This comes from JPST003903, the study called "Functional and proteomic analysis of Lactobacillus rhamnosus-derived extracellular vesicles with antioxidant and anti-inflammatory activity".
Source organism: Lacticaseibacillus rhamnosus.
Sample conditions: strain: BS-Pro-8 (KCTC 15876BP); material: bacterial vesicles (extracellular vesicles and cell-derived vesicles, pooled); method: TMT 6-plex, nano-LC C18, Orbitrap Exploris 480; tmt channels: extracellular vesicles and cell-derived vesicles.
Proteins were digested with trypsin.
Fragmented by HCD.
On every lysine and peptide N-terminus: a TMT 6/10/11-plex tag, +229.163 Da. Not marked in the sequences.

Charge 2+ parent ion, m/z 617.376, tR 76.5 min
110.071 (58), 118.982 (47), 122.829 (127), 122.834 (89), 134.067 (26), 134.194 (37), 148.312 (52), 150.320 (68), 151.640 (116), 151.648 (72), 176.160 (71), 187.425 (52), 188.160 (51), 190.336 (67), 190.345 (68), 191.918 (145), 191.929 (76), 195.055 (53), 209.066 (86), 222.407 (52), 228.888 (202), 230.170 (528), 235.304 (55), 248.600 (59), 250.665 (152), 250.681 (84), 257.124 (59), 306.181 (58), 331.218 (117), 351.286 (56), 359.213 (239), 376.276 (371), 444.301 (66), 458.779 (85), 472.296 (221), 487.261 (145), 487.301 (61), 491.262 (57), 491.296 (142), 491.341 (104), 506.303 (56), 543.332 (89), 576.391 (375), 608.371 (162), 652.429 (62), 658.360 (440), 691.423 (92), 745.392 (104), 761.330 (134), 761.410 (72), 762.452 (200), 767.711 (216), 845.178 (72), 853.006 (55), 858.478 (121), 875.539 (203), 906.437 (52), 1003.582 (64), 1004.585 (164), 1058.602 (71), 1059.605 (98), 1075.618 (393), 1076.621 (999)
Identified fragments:
- whole tag, 230.170
- a1, 331.218
- b1, 359.213
- y1, 376.276
- a2, 444.301
- b2, 472.296
- b3, 543.332
- y3, 576.391
- parent-H2O++, 608.371
- b4, 658.360
- y4, 691.423
- b5, 745.392
- y5, 762.452
- b6, 858.478
- y6, 875.539
Candidate peptides:
1) ELADSIK: 0.99
PTMs: only the fixed ones
Monoisotopic mass: 1232.7382 Da
Bonds covered: 6 of 6
Protein: Chromosome partitioning protein ParB (BWR10_01195, A0A0E3CNL8)
Taxon: Lacticaseibacillus rhamnosus
Neutral mass: 1232.737 Da
Stretches of unproven order: none